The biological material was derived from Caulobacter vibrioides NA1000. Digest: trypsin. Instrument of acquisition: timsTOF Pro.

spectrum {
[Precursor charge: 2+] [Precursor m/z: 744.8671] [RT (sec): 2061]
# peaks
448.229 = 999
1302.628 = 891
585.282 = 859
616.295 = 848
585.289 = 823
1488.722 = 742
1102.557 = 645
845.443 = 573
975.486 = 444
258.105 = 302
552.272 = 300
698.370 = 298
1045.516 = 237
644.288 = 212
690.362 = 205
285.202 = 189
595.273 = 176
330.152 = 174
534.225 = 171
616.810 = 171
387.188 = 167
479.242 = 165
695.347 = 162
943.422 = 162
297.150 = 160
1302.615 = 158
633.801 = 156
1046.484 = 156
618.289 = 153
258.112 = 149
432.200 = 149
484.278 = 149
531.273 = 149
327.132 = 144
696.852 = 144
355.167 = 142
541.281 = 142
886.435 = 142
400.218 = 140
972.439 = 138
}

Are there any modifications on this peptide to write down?
No, there is none to report.

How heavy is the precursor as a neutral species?
Neutral mass = 2 × (m/z − 1.00728) = 1487.720 Da.

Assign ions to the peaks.
y3 at 448.229 | y11 at 1302.628 | y10^2 at 616.295 | y4 at 585.289 | precursor at 1488.722 | y9 at 1102.557 | y6 at 845.443 | y5 at 698.370 | y8 at 1045.516 | b7 at 644.288 | b4 at 387.188 | b9-18 at 886.435

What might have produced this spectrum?
VSAEGAEFIHWSR, 0.99